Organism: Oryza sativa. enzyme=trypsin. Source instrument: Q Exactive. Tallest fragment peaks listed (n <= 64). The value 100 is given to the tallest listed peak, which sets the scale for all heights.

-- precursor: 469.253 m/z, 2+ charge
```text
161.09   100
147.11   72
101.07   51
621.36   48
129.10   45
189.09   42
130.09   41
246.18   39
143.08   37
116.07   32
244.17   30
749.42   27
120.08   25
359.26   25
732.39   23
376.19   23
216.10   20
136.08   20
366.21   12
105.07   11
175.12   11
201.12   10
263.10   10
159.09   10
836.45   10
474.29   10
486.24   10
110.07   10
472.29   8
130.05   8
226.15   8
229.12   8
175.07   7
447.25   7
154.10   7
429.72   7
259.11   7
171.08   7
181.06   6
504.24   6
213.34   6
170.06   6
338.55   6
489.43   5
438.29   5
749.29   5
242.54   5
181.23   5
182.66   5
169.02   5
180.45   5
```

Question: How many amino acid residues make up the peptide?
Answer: The peptide has 8 residues.

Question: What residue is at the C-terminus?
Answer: K (lysine).

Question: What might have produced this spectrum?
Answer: TSQFDLVK
Assignment confidence: confident

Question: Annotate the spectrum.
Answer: {"y1": 147.11, "y2": 246.18, "y3": 359.26, "y4": 474.29, "y5": 621.36, "y6": 749.42, "y7": 836.45, "b2": 189.09, "y1-H2O": 129.10, "y1-NH3": 130.09, "y6-NH3": 732.39, "y6-H2O 2+": 366.21, "b2-H2O": 171.08, "a2": 161.09, "DL-CO internal": 201.12, "SQ internal": 216.10, "DL internal": 229.12, "FD internal": 263.10, "FDL internal": 376.19, "imm(Q)": 101.07, "imm(F)": 120.08}

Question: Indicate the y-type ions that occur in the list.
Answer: y1, y2, y3, y4, y5, y6 and y7.

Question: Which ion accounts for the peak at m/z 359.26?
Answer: m/z 359.26 is assigned as y3, that is, the last 3 residues (LVK), charge 1+.